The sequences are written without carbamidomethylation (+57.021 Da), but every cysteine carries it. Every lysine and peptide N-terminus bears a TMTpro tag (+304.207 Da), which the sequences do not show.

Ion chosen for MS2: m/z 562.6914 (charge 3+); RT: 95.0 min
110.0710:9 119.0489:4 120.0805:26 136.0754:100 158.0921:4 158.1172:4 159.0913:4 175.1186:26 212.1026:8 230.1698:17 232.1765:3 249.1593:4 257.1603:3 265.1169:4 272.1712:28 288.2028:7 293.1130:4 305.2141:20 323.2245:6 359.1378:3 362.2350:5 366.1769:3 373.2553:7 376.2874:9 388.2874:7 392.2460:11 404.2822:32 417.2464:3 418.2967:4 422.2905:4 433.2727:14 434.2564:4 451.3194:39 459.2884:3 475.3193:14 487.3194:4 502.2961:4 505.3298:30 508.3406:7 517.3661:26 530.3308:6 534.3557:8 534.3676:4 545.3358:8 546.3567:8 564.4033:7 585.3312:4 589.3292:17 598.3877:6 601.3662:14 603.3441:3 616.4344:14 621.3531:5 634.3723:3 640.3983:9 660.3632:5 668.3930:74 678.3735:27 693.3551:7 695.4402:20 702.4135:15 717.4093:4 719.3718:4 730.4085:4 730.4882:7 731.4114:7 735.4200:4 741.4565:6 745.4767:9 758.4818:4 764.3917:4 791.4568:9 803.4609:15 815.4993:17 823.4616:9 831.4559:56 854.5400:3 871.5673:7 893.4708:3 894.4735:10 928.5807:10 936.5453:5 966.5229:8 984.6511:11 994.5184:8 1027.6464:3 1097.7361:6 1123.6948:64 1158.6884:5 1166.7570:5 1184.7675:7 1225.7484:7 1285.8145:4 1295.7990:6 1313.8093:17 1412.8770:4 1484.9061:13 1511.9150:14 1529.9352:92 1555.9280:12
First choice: RTPVILISEVVR [99%]
Mods: only the fixed ones
Elemental formula: C70[13C]7H137N19[15N]2O20
Calculated mass: 1685.0524 Da
Mass error: -0.0 ppm
Backbone bonds with an ion: 10 of 11
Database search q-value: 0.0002
From protein: Huntingtin (Htt, P42859)
Residues: 2668-2679
Neutral mass: 1685.052 Da
Residues whose order the peaks leave open: T2-P3
Peaks accounted for: y1 (175.12) | tag ion (305.21) | y7 (815.50) | b9 (1313.81) | y5 (589.33) | y6 (702.41) | b6 (984.65) | y8 (928.58) | b2-NH3 (545.34) | a4 (730.49) | b8 (1184.77) | b5 (871.57) | y11 (1225.75) | y3 (373.26) | b9-H2O (1295.80) | b7 (1097.74) | b4-NH3 (741.46) | b8-H2O (1166.76) | y1-NH3 (158.09) | a2 (534.37) | a9 (1285.81) | b10 (1412.88) | b4 (758.48) | y4 (502.30) | y2-NH3 (257.16) | y9 (1027.65) | b5-NH3 (854.54)

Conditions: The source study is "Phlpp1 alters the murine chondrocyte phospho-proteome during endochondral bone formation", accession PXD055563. Derived from Mus musculus. Experimental condition: material: chondrocytes; extract: total protein (unenriched); fraction: 01. Proteins were digested with trypsin. Tandem mass spectra were obtained on Orbitrap Fusion Lumos.